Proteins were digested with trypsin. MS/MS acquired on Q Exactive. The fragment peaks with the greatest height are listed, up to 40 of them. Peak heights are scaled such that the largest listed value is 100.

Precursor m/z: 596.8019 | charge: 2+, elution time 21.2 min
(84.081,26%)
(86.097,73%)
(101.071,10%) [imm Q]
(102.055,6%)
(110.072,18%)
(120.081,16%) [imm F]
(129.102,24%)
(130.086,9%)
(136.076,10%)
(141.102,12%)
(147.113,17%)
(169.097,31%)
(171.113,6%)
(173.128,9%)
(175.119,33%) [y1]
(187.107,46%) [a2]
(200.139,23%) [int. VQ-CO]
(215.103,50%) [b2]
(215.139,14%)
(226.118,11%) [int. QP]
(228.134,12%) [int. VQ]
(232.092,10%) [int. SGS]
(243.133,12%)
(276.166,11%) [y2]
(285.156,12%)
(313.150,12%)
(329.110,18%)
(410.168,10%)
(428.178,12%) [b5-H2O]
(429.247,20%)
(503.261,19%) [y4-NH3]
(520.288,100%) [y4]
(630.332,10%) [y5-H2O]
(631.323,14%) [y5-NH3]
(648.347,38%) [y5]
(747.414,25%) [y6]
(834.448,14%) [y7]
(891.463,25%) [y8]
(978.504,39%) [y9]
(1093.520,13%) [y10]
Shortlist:
#1 VDSGSVQPFTR (99%)
Elemental formula: C51H81N15O18; Error: +0.7 ppm; Intensity explained: 61%; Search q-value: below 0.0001; Precursor neutral mass: 1191.589 Da